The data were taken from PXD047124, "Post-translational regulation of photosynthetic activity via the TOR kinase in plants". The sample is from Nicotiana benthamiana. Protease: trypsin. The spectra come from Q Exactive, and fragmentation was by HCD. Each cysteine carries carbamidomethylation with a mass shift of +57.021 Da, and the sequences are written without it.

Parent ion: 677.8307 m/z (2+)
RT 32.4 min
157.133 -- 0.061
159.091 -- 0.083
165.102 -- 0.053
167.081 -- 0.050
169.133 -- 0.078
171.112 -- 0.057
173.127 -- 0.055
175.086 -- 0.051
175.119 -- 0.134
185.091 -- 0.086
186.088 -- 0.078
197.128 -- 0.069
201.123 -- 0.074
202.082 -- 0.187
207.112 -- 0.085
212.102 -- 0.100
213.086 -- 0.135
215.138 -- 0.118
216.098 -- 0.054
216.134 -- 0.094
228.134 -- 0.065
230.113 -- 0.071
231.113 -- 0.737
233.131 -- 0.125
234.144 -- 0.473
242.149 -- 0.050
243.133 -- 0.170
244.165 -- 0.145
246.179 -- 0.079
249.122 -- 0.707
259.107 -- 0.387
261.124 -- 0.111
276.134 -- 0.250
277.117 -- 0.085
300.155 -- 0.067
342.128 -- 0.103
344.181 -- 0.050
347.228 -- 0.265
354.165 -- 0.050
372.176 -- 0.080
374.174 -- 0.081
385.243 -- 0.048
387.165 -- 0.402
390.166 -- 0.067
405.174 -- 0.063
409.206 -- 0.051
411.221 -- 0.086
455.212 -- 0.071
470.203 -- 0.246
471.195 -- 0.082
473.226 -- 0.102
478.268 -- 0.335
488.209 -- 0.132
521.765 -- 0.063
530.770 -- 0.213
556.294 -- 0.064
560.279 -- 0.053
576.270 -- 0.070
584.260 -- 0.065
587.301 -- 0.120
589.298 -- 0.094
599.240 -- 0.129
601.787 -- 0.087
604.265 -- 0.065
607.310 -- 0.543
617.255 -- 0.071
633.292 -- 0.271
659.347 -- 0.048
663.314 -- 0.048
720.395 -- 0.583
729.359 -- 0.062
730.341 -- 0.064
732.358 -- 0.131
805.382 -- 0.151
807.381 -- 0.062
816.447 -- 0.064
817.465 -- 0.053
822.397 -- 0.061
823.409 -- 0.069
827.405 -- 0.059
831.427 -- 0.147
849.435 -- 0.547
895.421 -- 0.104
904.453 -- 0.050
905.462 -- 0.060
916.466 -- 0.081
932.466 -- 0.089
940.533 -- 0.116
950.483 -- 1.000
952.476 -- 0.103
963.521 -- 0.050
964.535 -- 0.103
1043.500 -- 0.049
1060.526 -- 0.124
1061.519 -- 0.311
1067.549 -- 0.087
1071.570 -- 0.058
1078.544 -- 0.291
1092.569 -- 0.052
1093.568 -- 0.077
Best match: EFQTEIEMLSK, secure
PTMs: none; Error: -1.3 ppm
Fragment matches: y2 234.14 | y3 347.23 | y4 478.27 | y5 607.31 | y6 720.40 | y7 849.44 | y8 950.48 | y9 1078.54 | b2 277.12 | b3 405.17 | y2-H2O 216.13 | y5-H2O 589.30 | y7-H2O 831.43 | y8-H2O 932.47 | y9-H2O 1060.53 | y9-NH3 1061.52 | y9-H2O(2+) 530.77 | b2-H2O 259.11 | b3-H2O 387.17 | b4-H2O 488.21 | b5-H2O 617.26 | b6-H2O 730.34 | a2 249.12 | int LS-CO 173.13 | int LS 201.12 | int QT-H2O 212.10 | int EI-CO 215.14 | int QT 230.11 | int EI 243.13 | int FQ 276.13 | int TEI 344.18 | int EIE-H2O 354.17 | int EIE 372.18 | int IEM 374.17 | int TEIE 473.23